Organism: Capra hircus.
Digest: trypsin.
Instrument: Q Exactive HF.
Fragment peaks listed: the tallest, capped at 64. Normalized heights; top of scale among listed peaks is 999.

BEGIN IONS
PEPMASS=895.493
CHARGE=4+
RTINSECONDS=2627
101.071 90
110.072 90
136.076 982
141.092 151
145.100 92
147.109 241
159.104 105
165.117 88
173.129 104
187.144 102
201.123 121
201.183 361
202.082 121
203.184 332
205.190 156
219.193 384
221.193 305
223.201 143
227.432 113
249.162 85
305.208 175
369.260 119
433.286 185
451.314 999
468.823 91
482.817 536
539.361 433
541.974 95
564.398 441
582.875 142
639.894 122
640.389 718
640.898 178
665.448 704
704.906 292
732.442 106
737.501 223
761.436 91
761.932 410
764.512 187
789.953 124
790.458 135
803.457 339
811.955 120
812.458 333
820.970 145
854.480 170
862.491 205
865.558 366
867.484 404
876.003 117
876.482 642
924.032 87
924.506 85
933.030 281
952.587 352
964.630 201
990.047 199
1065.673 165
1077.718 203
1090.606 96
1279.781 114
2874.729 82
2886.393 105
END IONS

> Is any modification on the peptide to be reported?
Yes - an iTRAQ 8-plex tag on the N-terminus, an iTRAQ 8-plex tag on K1, deamidation on N6 and an iTRAQ 8-plex tag on K24.

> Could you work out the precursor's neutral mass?
Neutral mass = 4 × (m/z − 1.00728) = 3577.943 Da.

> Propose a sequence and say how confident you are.
[iTRAQ8plex]-K[iTRAQ8plex]QVLSN[Deamidated]ENTQLNSNNGYLSTVTIK[iTRAQ8plex] (0.98)

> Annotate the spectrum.
101.071: immonium Q, 136.076: immonium Y, 201.123: internal LS, 202.082: internal NS, 305.208: whole tag, 369.260: b1(2+), 433.286: b2(2+), 451.314: y1, 482.817: b3(2+), 539.361: b4(2+), 564.398: y2, 582.875: b5(2+), 640.389: b6(2+), 665.448: y3, 704.906: b7(2+), 737.501: b1, 761.932: b8(2+), 764.512: y4, 803.457: b9-H2O(2+), 812.458: b9(2+), 865.558: b2, 867.484: b10-H2O(2+), 876.482: b10(2+), 924.032: b11-H2O(2+), 924.506: b11-NH3(2+), 933.030: b11(2+), 952.587: y6, 964.630: b3, 990.047: b12(2+), 1065.673: y7, 1077.718: b4, 1279.781: b6

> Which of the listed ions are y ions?
y1, y2, y3, y4, y6 and y7.

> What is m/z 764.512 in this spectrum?
m/z 764.512 represents y4, namely the last 4 residues (VTIK), charge 1+.

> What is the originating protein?
Complement C3 (C3, Q2UVX4, Bos taurus), residues 66 to 89.

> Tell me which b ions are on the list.
b1, b2, b3, b4, b5, b6, b7, b8, b9, b10, b11 and b12.